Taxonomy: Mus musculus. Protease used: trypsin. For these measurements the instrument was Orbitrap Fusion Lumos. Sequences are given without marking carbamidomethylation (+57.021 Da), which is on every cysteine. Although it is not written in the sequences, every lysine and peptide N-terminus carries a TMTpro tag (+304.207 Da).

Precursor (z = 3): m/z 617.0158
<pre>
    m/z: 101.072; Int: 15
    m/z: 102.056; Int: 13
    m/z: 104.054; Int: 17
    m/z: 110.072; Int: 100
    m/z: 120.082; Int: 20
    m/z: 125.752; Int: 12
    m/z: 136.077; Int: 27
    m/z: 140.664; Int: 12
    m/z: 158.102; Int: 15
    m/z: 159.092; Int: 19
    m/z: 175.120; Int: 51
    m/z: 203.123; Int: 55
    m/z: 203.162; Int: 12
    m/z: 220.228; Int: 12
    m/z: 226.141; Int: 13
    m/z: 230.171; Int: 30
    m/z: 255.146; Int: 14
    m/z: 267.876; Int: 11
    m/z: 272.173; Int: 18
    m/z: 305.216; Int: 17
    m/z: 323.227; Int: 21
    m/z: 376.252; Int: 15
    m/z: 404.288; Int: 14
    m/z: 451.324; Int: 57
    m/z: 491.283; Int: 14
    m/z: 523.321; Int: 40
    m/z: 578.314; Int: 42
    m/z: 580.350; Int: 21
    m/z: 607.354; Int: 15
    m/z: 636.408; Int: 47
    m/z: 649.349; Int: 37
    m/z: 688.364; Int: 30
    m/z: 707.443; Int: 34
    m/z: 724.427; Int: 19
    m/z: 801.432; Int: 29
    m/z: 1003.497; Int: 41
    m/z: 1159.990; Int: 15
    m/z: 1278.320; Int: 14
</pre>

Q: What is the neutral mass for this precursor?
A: Computed: 1848.026 Da. Method: (m/z − 1.00728) × 3.

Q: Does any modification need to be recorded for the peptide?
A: Modifications to report: none.

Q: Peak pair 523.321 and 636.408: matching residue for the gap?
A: Difference 113.087, in line with leucine or isoleucine (L/I) (residue mass 113.084).

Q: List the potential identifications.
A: AFIATSTEGTDK (prob. 99%)

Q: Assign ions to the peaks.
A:
102.056 Imm-E
120.082 Imm-F
305.216 tag ion
376.252 b1
451.324 y1
523.321 b2
636.408 b3
707.443 b4
724.427 y4

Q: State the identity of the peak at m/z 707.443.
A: Peak at m/z 707.443, assigned b4: the first 4 residues (AFIA), charge 1+.

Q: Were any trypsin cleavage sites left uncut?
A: None.